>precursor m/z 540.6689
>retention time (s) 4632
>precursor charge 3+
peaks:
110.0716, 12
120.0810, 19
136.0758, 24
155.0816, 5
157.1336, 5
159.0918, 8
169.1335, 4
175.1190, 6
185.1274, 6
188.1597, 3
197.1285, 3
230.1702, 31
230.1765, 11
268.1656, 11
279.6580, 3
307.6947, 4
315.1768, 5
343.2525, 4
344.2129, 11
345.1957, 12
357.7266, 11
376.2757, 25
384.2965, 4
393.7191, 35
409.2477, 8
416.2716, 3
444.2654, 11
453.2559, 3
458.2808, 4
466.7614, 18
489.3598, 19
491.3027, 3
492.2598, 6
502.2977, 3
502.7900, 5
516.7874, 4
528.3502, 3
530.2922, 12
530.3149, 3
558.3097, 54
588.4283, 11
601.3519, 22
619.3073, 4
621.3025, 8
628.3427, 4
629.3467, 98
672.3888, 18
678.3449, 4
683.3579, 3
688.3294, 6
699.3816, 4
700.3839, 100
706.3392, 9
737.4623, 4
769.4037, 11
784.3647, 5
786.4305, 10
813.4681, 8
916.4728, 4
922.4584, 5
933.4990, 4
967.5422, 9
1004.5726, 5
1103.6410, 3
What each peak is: y(1) +K[TMT6plex] 376.2757 | y(2) +L 489.3598 | y(3) +V 588.4283 | b(1) +[TMT6plex]-I 343.2525 | b(3)^2 +RD 307.6947 | b(5) +GD 786.4305 | b(5)^2 393.7191 | b(6) +F 933.4990 | b(7)^2 +V 516.7874 | b(5)-17 769.4037 | b(6)-17 916.4728 | immonium F 120.0810 | whole tag 230.1702
Matches:
1. [TMT6plex]-IRDGDFVVLK[TMT6plex] - 98%
Molecular formula: C69[13C]8H128N16[15N]2O19; Calculated mass: 1618.9812 Da; Intensity explained: 23%; Source protein: tRNA (adenine(58)-N(1))-methyltransferase non-catalytic subunit TRM6 (TRMT6, Q9UJA5); Residues: 20-29; Observed mass: 1618.985 Da; Order taken from the database: R2-D3, G4-D5

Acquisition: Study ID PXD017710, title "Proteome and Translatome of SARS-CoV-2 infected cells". Sample organism: Homo sapiens. Sample conditions: run type: fraction series; material: cells; fraction: 5. Proteins were subjected to digestion with trypsin. These are HCD spectra acquired on Q Exactive HF.